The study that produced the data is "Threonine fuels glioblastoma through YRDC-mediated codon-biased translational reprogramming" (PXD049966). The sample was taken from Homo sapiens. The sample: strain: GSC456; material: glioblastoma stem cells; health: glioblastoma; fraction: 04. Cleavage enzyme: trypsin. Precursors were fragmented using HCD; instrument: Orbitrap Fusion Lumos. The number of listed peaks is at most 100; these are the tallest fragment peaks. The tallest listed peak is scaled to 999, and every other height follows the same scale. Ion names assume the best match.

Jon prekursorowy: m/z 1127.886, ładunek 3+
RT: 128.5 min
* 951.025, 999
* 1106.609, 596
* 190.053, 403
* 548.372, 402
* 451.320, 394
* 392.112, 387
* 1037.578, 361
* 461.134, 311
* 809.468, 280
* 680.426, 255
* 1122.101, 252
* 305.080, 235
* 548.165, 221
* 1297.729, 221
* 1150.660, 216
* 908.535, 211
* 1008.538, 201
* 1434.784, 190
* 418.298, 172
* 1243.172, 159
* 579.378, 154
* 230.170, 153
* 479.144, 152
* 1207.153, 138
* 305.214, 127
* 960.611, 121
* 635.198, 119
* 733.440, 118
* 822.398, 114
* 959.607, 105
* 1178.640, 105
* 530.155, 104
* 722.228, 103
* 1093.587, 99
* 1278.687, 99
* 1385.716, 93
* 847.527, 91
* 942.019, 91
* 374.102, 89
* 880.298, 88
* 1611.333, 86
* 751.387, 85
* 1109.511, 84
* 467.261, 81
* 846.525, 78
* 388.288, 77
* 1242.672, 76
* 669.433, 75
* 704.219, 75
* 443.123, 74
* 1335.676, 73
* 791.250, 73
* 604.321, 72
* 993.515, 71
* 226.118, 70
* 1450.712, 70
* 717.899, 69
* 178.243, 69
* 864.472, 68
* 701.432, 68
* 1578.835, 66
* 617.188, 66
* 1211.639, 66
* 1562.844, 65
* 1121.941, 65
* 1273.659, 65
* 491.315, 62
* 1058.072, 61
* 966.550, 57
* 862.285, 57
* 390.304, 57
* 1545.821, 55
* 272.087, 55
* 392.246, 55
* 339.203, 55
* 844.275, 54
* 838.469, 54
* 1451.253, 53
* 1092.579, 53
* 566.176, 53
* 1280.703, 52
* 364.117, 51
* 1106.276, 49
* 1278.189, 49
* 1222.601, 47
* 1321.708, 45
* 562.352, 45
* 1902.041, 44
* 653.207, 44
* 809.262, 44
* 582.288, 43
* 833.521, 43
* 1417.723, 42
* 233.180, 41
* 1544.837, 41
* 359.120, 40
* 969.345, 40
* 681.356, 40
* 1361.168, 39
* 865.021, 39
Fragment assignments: 451.32: y1+ +K(+304.21), 579.38: y2+ +Q, 680.43: y3+ +T, 809.47: y4+ +E, 908.54: y5+ +V, 1037.58: y6+ +E, 1150.66: y7+ +I, 1297.73: y8+ +F, 1434.78: y9+ +H, 717.90: y9++, 1562.84: y10+ +Q, 838.47: y11++ +L, 951.03: y13++ +PQ, 1008.54: y14++ +D, 1058.07: y15++ +V, 1093.59: y16++ +A, 1122.10: y17++ +G, 1178.64: y18++ +L, 1207.15: y19++ +G, 1242.67: y20++ +A, 1278.19: y21++ +A, 1321.71: y22++ +S, 190.05: b1+ +(+42.01)-M(+15.99), 305.08: b2+ +D, 392.11: b3+ +S, 479.14: b4+ +S, 566.18: b5+ +S, 653.21: b6+ +S, 969.35: b10+, 562.35: y2-NH3+, 1280.70: y8-NH3+, 1544.84: y10-H2O+, 1545.82: y10-NH3+, 942.02: y13-H2O++, 374.10: b3-H2O+, 461.13: b4-H2O+, 548.17: b5-H2O+, 635.20: b6-H2O+, 722.23: b7-H2O+, 809.26: b8-H2O+, 880.30: b9-H2O+, 364.12: a3+, 226.12: int. PQ, 339.20: int. PQL, 467.26: int. PQLQ, 604.32: int. PQLQH, 751.39: int. PQLQHF, 305.21: intact tag, 1243.17: y20++ iso1, 1278.69: y21++ iso1
Candidate sequences: {"(+42.01)-M(+15.99)DSSSSSSAAGLGAVDPQLQHFIEVETQK(+304.21)": "99%"}
Elemental formula: C137[13C]7H230N36[15N]2O53S; Calculated monoisotopic mass: 3380.6367 Da; Bond coverage: 27 of 28; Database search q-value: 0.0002; Source protein: Mitochondrial import inner membrane translocase subunit Tim8 A (TIMM8A, O60220); Protein positions: 1-29; Organism: Homo sapiens; Stretches of unproven order: P17-Q18